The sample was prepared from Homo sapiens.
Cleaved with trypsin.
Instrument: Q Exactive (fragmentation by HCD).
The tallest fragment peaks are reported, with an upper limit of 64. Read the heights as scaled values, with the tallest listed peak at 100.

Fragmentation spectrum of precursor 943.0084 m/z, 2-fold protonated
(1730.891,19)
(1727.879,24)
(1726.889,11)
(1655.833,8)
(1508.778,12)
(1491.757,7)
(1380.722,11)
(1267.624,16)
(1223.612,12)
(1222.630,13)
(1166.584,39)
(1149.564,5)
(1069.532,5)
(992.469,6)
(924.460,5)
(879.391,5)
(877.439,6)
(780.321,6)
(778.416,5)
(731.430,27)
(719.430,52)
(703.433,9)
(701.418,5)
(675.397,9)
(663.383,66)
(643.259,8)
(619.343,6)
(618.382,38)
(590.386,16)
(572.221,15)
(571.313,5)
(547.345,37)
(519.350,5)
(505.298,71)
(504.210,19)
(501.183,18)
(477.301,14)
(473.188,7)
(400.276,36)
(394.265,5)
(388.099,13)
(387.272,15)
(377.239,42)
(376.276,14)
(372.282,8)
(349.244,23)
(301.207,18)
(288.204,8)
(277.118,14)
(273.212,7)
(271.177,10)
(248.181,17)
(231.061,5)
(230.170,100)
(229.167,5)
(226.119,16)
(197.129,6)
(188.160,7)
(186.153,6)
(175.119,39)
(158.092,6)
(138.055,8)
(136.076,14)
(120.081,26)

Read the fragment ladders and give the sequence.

From precursor m/z 943.0084 and charge 2+, the neutral mass comes to 1884.002 Da.

y ions: C-terminus first, starting mass water plus a proton (19.018):
y1 175.119: +156.101 = R
y2 288.204: +113.085 = L/I
y3 387.272: +99.068 = V
y5 663.383: +276.111 = maybe E + F; order not shown
y6 778.416: +115.033 = D
y8 1069.532: +291.116 = maybe Q + Y; order not shown
y9 1166.584: +97.052 = P
y10 1267.624: +101.040 = T
y11 1380.722: +113.098 = L/I
y12 1508.778: +128.056 = Q
The whole peptide (MH+) lies 376.23 above the last y ion, matching F with the terminal +229.16

For the b series, read from the N-terminus and start from a proton (1.007):
b1 377.239: +376.232 = F with the terminal +229.16
b2 505.298: +128.059 = Q
b3 618.382: +113.084 = L/I
b4 719.430: +101.048 = T
b 1222.630: +503.200 = a gap, left open

These singly charged ions give only part of the sequence: (tmt)-FQLTP<gap 291.116>D<gap 276.111>VLR. L stands for leucine or isoleucine, which have the same mass.

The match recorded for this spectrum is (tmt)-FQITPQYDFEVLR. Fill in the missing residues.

QY accounts for the 291.116 gap (calc. 291.122).
FE accounts for the 276.111 gap (calc. 276.111).
Its calculated mass is 1883.998 Da, and the precursor gives 1884.002.

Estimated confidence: 99%
Annotated peaks: 120.081 is F immonium, 136.076 is Y immonium, 158.092 is y1-17, 175.119 is y1, 226.119 is int. PQ, 230.170 is whole tag, 271.177 is y2-17, 277.118 is int. FE, 288.204 is y2, 349.244 is a1, 377.239 is b1, 387.272 is y3, 477.301 is a2, 504.210 is int. PQYD, 505.298 is b2, 590.386 is a3, 618.382 is b3, 663.383 is y5, 701.418 is b4-18, 719.430 is b4, 778.416 is y6, 780.321 is int. PQYDFE, 1069.532 is y8, 1149.564 is y9-17, 1166.584 is y9, 1222.630 is b8, 1267.624 is y10, 1380.722 is y11, 1491.757 is y12-17, 1508.778 is y12